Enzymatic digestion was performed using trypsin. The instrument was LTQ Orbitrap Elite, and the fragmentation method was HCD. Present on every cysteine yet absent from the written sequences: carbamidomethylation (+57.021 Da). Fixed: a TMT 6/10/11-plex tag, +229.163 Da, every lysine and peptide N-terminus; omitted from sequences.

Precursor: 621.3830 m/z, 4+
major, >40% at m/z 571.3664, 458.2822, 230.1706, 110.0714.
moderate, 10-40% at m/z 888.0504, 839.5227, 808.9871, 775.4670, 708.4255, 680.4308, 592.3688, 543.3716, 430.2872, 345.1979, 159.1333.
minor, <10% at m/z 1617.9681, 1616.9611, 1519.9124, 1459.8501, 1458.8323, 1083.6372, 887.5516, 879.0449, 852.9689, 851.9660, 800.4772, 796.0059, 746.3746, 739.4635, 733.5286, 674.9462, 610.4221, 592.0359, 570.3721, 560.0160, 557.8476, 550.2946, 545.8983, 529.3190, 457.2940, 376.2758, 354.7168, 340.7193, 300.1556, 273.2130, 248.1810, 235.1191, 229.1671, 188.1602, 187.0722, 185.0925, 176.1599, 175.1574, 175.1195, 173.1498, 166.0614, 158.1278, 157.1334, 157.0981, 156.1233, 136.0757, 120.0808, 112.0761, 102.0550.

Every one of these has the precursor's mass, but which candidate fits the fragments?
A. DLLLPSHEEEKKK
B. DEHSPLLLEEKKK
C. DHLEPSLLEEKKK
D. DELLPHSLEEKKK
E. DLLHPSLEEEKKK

Option E: DLLHPSLEEEKKK. b and y ions matched: 9 for A, 6 for B, 6 for C, 6 for D and 16 for E.

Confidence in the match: secure, 99%
Peak identities:
376.2758,y1
733.5286,y2
545.8983,y3++
610.4221,y4++
674.9462,y5++
739.4635,y6++
796.0059,y7++
839.5227,y8++
560.0160,y8+++
888.0504,y9++
592.3688,y9+++
345.1979,b1
458.2822,b2
571.3664,b3
708.4255,b4
354.7168,b4++
879.0449,y9-H2O++
430.2872,a2
543.3716,a3
680.4308,a4
157.0981,PS-CO internal
185.0925,PS internal
235.1191,HP internal
102.0550,immonium E
110.0714,immonium H
230.1706,intact tag